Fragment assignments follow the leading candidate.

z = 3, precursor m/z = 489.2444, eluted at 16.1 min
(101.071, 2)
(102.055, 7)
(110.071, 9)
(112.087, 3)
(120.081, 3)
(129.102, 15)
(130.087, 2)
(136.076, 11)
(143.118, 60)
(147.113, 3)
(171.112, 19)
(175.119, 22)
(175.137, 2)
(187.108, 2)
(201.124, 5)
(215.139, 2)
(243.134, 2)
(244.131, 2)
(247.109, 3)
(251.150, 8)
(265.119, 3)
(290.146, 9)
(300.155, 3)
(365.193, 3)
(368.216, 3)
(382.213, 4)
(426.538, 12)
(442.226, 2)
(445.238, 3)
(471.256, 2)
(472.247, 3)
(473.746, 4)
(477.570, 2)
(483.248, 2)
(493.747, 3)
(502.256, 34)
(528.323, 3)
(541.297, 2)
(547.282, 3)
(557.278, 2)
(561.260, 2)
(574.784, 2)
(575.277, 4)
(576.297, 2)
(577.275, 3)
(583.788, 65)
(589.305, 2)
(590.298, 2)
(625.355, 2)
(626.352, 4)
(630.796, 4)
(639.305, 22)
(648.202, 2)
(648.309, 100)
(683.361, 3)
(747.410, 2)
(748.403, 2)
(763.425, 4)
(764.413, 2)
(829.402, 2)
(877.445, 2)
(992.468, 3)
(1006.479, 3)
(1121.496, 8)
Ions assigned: {"175.119": "y1", "290.146": "y2", "547.282": "y4", "445.238": "y6(2+)", "473.746": "y7(2+)", "502.256": "y8(2+)", "583.788": "y9(2+)", "648.309": "y10(2+)", "171.112": "b2", "300.155": "b3", "493.747": "y8-NH3(2+)", "574.784": "y9-H2O(2+)", "575.277": "y9-NH3(2+)", "639.305": "y10-H2O(2+)", "143.118": "a2", "215.139": "int. LE-CO", "243.134": "int. LE", "102.055": "immonium E", "112.087": "immonium R-NH3", "136.076": "immonium Y"}
Likeliest peptide: GLEYGGWRKEDR
P(correct): 0.99
Modifications: none
Molecular formula: C64H96N20O20
Matched intensity: 72%
Bond coverage: 8 of 11
Protein match: Tetratricopeptide repeat protein (Amuc_1744, B2UMK6)
Observed mass: 1464.711 Da

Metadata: Material from Akkermansia muciniphila ATCC BAA-835 was analysed. Peptides were produced with trypsin as the protease. These are HCD spectra acquired on Orbitrap Exploris 480.